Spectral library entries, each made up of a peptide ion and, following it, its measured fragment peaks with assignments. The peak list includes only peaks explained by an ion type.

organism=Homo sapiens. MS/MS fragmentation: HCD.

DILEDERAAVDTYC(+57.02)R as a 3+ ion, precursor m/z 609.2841
102.06 ... 104 [imm. E]
133.04 ... 27 [imm. C(cam)]
136.08 ... 175 [imm. Y]
175.12 ... 87 [y1]
201.12 ... 1000 [a2]
215.10 ... 32 [int(VD)]
215.14 ... 63 [int(LE-CO)]
217.08 ... 38 [int(DT)]
229.12 ... 274 [b2]
243.13 ... 47 [int(LE)]
245.08 ... 47 [int(ED)]
318.12 ... 29 [y2-NH3]
342.20 ... 29 [b3]
498.21 ... 22 [y3]
556.27 ... 31 [y9++]
599.26 ... 199 [y4]
611.78 ... 23 [y10-H2O++]
620.79 ... 346 [y10++]
678.30 ... 161 [y11++]
714.29 ... 99 [y5]
733.82 ... 42 [y12-H2O++]
734.32 ... 51 [y12-NH3++]
742.83 ... 317 [y12++]
790.36 ... 28 [y13-H2O++]
790.86 ... 33 [y13-NH3++]
799.37 ... 710 [y13++]
813.35 ... 47 [y6]
884.39 ... 33 [y7]
955.43 ... 46 [y8]
1013.49 ... 25 [b9]
Probability: 0.99